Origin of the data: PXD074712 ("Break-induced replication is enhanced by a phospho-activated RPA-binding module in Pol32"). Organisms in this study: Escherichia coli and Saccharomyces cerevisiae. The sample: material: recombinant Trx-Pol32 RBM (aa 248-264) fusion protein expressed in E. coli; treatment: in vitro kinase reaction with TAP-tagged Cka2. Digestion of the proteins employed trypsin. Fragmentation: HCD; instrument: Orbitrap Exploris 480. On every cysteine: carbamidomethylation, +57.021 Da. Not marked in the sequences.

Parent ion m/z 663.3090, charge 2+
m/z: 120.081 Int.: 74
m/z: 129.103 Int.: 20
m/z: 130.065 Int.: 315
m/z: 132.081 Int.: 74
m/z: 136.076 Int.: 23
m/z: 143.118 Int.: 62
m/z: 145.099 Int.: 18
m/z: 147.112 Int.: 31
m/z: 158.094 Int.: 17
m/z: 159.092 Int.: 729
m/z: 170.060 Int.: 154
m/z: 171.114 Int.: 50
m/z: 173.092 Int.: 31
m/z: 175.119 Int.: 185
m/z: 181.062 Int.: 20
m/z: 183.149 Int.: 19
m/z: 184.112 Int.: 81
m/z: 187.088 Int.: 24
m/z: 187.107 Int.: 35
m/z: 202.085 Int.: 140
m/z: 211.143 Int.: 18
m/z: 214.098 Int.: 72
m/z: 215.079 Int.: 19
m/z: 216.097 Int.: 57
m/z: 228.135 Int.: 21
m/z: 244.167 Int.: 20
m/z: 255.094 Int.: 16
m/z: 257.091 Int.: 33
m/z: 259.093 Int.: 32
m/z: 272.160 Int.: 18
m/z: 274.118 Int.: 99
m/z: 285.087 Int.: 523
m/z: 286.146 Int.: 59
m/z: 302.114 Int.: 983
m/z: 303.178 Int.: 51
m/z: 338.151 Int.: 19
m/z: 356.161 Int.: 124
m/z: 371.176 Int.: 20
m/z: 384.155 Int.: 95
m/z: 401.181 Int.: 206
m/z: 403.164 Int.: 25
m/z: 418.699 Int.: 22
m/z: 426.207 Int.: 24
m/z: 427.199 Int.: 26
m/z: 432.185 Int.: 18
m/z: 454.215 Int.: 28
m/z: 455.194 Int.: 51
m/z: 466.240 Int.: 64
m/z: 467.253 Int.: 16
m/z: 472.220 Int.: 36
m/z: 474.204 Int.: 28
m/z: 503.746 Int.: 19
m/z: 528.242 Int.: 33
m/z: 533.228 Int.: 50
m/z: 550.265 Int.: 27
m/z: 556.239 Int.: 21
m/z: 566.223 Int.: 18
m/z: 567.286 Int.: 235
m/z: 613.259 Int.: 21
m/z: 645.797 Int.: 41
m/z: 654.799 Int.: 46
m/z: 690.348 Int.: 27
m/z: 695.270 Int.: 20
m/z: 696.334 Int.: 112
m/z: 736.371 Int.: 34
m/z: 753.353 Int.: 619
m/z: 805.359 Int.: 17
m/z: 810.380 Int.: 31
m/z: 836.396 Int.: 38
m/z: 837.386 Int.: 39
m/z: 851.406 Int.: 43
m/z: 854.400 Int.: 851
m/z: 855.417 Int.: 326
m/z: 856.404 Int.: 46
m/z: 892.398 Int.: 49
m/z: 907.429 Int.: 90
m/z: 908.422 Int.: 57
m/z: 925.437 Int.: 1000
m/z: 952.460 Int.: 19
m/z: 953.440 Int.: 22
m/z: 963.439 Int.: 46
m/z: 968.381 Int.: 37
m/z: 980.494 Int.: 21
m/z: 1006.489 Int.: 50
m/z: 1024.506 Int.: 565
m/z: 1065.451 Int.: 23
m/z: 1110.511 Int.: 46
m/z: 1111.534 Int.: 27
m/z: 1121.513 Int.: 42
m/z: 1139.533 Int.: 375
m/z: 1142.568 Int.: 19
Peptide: WDVATGETYQR
Certainty: near certain, 99%
Modified residues: none
Elemental formula: C58H84N16O20
Error: -1.0 ppm
Share of listed intensity explained: 66%
Bonds covered: 10 of 10
Protein match: Small ribosomal subunit protein RACK1 (ASC1, P38011)
Residues: 92-102
Taxon: Saccharomyces cerevisiae
Neutral mass: 1324.603 Da
Cleavage: one end was not made by the enzyme
What each peak is:
* 136.076 = imm(Y)
* 143.118 = internal VA-CO
* 145.099 = internal AT-CO
* 158.094 = y1-NH3
* 159.092 = imm(W)
* 171.114 = internal VA
* 173.092 = internal AT
* 175.119 = y1
* 272.160 = internal VAT
* 274.118 = a2
* 302.114 = b2
* 303.178 = y2
* 401.181 = b3
* 418.699 = y7-H2O++
* 466.240 = y3
* 472.220 = b4
* 503.746 = y9-H2O++
* 550.265 = y4-NH3
* 567.286 = y4
* 654.799 = parent-NH3++
* 696.334 = y5
* 753.353 = y6
* 836.396 = y7-H2O
* 854.400 = y7
* 907.429 = y8-H2O
* 925.437 = y8
* 1006.489 = y9-H2O
* 1024.506 = y9
* 1121.513 = y10-H2O
* 1139.533 = y10